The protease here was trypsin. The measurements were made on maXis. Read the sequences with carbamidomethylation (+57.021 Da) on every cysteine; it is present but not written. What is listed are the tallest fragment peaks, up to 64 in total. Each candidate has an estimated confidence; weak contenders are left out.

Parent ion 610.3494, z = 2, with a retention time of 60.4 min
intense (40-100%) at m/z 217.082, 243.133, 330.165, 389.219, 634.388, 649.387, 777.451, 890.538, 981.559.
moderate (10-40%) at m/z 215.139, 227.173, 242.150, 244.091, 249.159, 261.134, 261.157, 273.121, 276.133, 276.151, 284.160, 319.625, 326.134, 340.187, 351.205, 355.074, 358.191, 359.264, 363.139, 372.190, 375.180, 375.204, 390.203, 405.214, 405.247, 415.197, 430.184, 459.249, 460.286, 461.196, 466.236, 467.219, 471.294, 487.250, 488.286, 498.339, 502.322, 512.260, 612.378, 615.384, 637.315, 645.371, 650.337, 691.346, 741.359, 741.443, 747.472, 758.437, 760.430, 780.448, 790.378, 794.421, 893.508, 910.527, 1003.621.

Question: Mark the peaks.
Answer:
internal IQF 389.219
b3+ 330.165
b2+ 217.082
y6+ 777.451
y5+ 649.387
y7+ 890.538
y6-NH3+ 760.430
y4+ 502.322
y2+ 276.151
y8+ 1003.621

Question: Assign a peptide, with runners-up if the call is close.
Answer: SELIQFLLEK
Match confidence: very high, 99%

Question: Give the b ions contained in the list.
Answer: b2 and b3.

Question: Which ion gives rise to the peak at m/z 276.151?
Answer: That's y2+ at m/z 276.151, in other words the last 2 residues (EK), charge 1+.